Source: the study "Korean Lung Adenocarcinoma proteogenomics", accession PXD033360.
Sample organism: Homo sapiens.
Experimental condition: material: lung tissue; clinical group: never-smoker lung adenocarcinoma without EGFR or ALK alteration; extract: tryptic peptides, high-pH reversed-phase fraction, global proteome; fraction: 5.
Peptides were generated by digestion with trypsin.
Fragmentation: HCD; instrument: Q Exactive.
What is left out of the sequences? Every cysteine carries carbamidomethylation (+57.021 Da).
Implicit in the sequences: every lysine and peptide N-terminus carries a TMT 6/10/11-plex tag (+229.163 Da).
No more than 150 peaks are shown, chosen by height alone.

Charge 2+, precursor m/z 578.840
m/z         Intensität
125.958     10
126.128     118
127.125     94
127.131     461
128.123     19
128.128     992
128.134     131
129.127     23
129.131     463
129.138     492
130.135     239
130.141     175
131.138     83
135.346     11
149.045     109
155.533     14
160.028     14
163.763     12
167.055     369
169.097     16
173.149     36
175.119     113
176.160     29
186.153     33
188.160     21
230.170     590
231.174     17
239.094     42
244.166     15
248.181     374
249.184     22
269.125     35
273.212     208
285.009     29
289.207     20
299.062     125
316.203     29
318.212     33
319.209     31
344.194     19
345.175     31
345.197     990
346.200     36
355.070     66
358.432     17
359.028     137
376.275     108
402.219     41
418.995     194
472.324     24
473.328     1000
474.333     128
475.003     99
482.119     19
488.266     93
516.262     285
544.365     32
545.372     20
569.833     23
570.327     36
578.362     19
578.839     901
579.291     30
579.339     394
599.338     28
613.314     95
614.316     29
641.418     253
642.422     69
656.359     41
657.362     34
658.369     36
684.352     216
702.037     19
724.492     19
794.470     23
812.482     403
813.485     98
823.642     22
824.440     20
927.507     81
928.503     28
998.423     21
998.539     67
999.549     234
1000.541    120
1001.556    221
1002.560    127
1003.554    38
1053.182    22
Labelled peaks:
y1 +K 376.275
y2 +P 473.328
y3 +A 544.365
y4 +P 641.418
y6 +GN 812.482
b1 +N[Deamidated] 345.197
b2 +G 402.219
b3 +N 516.262
b4 +P 613.314
b5 +A 684.352
a3 488.266
a5 656.359
prec-H2O++ 569.833
prec-NH3++ 570.327
prec++ 578.839
internal PA 169.097
internal GNP 269.125
intact tag 230.170
reporter 126.128
reporter 127.125
reporter 127.131
reporter 128.123
reporter 128.128
reporter 128.134
reporter 129.127
reporter 129.131
reporter 129.138
reporter 130.135
reporter 130.141
reporter 131.138
intact tag isotope 231.174
b1 isotope 346.200
y2 isotope 474.333
y3 isotope 545.372
prec++ isotope 579.339
b4 isotope 614.316
y4 isotope 642.422
a5 isotope 657.362
y6 isotope 813.485
First choice: N[Deamidated]GNPAPK
Assignment confidence: secure, 99%
Formula: C45[13C]8H87N11[15N]2O15; Monoisotopic mass: 1155.6654 Da; Explained intensity: 73%; Protein's organism: Homo sapiens; Observed mass: 1155.665 Da